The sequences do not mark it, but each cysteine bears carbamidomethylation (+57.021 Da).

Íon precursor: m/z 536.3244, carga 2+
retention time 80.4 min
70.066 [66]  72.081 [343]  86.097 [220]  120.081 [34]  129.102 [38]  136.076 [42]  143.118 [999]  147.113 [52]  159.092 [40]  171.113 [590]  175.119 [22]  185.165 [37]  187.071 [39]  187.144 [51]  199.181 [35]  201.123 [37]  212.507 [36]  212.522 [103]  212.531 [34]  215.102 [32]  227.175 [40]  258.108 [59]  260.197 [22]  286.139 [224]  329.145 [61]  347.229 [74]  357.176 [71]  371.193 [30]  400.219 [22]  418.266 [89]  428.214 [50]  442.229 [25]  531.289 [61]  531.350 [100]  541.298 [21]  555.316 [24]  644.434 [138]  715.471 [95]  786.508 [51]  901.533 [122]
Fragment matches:
147.113	y1 +K
260.197	y2 +I
347.229	y3 +S
418.266	y4 +A
531.350	y5 +I
644.434	y6 +L
715.471	y7 +A
786.508	y8 +A
901.533	y9 +D
171.113	b2 +AV
286.139	b3 +D
357.176	b4 +A
428.214	b5 +A
541.298	b6 +L
129.102	y1-H2O
143.118	a2
400.219	a5
187.071	internal DA
199.181	internal LI-CO
201.123	internal SI
215.102	internal VD
227.175	internal LI
258.108	internal DAA
371.193	internal DAAL
72.081	immonium V
86.097	immonium L/I
Match: AVDAALIASIK, 99%
Mods: none; Chemical formula: C48H86N12O15; Share of listed intensity explained: 85%; Backbone bonds with an ion: 9 of 10; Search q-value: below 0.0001; Source protein: 60S ribosomal protein L6 (CNAG_02234, J9VSJ2); Protein's organism: Cryptococcus neoformans; Neutral mass: 1070.634 Da; Order taken from the database: A1-V2

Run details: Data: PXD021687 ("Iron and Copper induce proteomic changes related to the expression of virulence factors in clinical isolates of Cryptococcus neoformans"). The sample under study is from Cryptococcus neoformans VNI. The protein sample was treated with trypsin for digestion. The measurements were made on Q Exactive HF.